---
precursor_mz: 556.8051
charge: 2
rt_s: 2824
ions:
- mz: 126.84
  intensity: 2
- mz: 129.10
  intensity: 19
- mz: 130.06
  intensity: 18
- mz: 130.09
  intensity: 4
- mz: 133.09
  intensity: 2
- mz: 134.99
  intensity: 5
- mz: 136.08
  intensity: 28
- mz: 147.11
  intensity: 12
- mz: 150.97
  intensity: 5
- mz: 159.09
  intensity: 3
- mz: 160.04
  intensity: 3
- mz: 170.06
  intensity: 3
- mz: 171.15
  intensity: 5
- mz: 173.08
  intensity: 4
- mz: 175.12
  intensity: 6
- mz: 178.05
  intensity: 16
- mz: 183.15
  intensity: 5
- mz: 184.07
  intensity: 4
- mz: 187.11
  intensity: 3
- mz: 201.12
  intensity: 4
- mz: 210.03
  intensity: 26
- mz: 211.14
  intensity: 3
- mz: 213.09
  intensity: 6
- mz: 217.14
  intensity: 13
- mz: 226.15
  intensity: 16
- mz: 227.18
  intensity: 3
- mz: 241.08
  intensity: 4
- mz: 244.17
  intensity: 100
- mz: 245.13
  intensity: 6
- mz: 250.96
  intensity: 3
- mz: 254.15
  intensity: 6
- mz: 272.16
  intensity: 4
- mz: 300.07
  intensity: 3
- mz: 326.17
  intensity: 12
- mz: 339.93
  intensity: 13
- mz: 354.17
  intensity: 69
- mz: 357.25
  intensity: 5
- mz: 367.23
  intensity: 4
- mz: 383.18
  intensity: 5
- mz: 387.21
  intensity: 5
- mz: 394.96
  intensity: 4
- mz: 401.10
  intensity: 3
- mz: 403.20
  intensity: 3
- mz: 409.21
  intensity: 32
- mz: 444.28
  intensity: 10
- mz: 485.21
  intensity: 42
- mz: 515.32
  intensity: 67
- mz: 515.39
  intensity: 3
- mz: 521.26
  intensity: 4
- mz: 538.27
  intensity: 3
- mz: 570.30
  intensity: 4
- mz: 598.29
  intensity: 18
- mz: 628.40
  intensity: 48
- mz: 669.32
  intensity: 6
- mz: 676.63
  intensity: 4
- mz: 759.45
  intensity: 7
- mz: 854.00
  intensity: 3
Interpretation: (pyro)-QELMIASIPK
Conf.: 99%
Theoretical neutral mass: 1111.5947 Da | Mass error: +0.8 ppm | Explained intensity: 68% | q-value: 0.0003 | Precursor neutral mass: 1111.596 Da | Order taken from the database: Q1-E2
Labelled peaks: 147.11 is y1; 244.17 is y2; 357.25 is y3; 444.28 is y4; 515.32 is y5; 628.40 is y6; 759.45 is y7; 241.08 is b2; 354.17 is b3; 485.21 is b4; 598.29 is b5; 669.32 is b6; 129.10 is y1-18; 130.09 is y1-17; 226.15 is y2-18; 213.09 is a2; 326.17 is a3; 183.15 is internal IP-28; 201.12 is internal SI; 211.14 is internal IP; 217.14 is internal LM-28; 245.13 is internal LM; 254.15 is internal IAS-18; 272.16 is internal IAS; 403.20 is internal MIAS

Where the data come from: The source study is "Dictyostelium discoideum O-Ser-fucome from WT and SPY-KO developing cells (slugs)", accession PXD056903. Sample source (organism): Dictyostelium discoideum. Sample details: strain: AX3; genotype: wild type; treatment: immunoprecipitation with anti-O-Ser-fucose antibody; extract: anti-FOS immunoprecipitate. Protein digestion was performed with trypsin. Which instrument and fragmentation? Q Exactive Plus and HCD.